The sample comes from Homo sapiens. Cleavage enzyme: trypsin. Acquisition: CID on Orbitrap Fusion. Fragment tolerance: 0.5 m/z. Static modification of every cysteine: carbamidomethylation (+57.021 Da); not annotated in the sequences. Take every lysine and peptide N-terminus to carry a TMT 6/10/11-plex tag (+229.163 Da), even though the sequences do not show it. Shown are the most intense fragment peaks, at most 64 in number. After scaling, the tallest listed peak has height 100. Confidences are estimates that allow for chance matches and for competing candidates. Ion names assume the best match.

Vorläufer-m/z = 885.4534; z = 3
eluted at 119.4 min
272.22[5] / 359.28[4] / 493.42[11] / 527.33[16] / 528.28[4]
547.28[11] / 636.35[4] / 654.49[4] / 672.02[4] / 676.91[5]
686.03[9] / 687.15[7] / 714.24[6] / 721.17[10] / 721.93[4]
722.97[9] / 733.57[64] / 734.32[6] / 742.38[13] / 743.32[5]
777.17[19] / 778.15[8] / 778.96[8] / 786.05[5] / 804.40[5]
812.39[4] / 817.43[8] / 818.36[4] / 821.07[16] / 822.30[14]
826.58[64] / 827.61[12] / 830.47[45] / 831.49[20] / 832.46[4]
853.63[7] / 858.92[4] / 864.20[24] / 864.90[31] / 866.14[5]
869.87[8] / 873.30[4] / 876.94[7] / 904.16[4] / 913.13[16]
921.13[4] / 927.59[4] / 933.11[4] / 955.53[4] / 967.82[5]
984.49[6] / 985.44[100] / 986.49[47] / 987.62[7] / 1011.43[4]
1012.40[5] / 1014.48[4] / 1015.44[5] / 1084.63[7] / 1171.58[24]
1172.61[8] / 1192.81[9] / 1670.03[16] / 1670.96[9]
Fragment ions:
272.22 → y2 +PR
359.28 → y3 +S
527.33 → y5 +PA
985.44 → y9
493.42 → y9++
1084.63 → y10 +V
1171.58 → y11 +S
821.07 → y16++
864.90 → y17++ +S
913.13 → y18++ +P
547.28 → b3 +SMV
830.47 → b6 +SPV
927.59 → b7 +P
1014.48 → b8 +S
686.03 → b12++
742.38 → b13++ +I
786.05 → b14++ +S
1670.03 → b15 +V
984.49 → b18++ +PNS
676.91 → b12-H2O++
733.57 → b13-H2O++
777.17 → b14-H2O++
826.58 → b15-H2O++
528.28 → y5 13C
831.49 → b6 13C
986.49 → y9 13C
1172.61 → y11 13C
1670.96 → b15 13C
Peptide matches:
1. SMVSPVPSPTGTISVPNSCPASPR, 99%
Chemical formula: C110[13C]4H189N30[15N]O37S2
Calculated monoisotopic mass: 2653.3407 Da
Mass error: -0.9 ppm
Explained intensity: 71%
Bond coverage: 12 of 23
Taxon: Homo sapiens
Stretches of unproven order: S1-V3, S4-V6, P9-T12, P16-S18, P20-A21, P23-R24